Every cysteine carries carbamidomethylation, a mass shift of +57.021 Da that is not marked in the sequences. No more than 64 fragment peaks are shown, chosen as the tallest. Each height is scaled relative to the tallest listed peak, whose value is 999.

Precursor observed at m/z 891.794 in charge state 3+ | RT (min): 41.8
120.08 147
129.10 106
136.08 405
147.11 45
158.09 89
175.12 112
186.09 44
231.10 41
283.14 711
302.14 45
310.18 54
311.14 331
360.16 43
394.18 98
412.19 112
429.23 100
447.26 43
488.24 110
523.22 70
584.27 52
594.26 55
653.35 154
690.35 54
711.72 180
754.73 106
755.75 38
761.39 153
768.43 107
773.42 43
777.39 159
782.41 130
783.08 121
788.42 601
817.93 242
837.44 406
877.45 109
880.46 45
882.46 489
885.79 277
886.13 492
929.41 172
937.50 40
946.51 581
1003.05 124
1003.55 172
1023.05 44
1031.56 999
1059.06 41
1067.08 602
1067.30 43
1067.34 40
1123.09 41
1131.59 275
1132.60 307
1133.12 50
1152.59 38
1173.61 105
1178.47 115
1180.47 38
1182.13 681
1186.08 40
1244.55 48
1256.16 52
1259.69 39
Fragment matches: 120.08: imm F; 136.08: imm Y; 158.09: y(1)-NH3; 175.12: y(1); 231.10: int. TE; 283.14: a(2); 302.14: int. TEA; 311.14: b(2); 394.18: b(3)-H2O; 412.19: b(3); 523.22: b(4)-H2O; 594.26: b(5)-H2O; 653.35: y(11)²⁺; 754.73: y(20)³⁺; 761.39: y(13)²⁺; 773.42: y(7); 788.42: y(21)³⁺; 817.93: y(14)²⁺; 837.44: y(22)³⁺; 882.46: y(15)²⁺; 885.79: p-H2O³⁺; 886.13: p-NH3³⁺; 937.50: y(16)-H2O²⁺; 946.51: y(16)²⁺; 1003.05: y(17)²⁺; 1003.55: y(17)²⁺ 13C; 1023.05: y(18)-NH3²⁺; 1031.56: y(18)²⁺; 1067.08: y(19)²⁺; 1123.09: y(20)-NH3²⁺; 1131.59: y(20)²⁺; 1152.59: b(10); 1173.61: y(21)-NH3²⁺; 1182.13: y(21)²⁺
Proposed peptide: YFTEAGLKELSEYVRNQQTIGAR
How sure: very high, 99%
Could also be: -
PTMs: none | Calculated mass: 2672.3558 Da | Matched intensity: 78% | Protein: eIF5-mimic protein 2 (BZW1, Q7L1Q6)

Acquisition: The sample is from Homo sapiens. Digestion protease: trypsin. Which fragmentation method? HCD.